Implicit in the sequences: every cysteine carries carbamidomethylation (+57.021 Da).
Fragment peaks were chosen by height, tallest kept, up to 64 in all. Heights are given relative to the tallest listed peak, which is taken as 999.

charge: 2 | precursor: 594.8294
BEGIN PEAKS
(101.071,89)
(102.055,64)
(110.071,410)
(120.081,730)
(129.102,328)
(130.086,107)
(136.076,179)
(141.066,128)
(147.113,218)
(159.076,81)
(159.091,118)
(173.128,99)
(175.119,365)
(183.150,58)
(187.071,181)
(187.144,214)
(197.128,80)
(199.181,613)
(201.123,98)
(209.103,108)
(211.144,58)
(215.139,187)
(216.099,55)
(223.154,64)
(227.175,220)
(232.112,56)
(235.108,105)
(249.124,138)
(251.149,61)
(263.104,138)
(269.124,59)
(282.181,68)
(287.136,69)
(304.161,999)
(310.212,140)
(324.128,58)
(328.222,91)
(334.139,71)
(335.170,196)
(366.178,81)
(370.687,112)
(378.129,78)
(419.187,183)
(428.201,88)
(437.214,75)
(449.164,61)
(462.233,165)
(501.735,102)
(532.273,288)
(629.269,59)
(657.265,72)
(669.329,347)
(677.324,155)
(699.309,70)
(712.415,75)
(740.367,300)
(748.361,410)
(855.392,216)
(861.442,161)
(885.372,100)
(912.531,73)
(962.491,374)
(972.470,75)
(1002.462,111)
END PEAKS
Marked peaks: 147.113 y1 +K, 462.233 y3 +WE, 677.324 y5 +SQ, 748.361 y6 +A, 861.442 y7 +L, 962.491 y8 +T, 227.175 b2 +LL, 328.222 b3 +T, 129.102 y1-H2O, 130.086 y1-NH3, 310.212 b3-H2O, 199.181 a2, 269.124 internal-ASQ-H2O, 287.136 internal-ASQ, 101.071 Q immonium, 102.055 E immonium, 159.091 W immonium
Suggested sequence: LLTLASQWEK, 90%
Formula: C55H89N13O16; Precursor mass error: -9.1 ppm; Backbone bonds with an ion: 6 of 9; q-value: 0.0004

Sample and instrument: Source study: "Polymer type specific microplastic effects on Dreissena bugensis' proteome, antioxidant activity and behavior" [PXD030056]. The material is from Dreissena rostriformis bugensis. Sample details: material: digestive gland. Digestion protease: trypsin. Measurements were performed with Q Exactive HF-X as the instrument.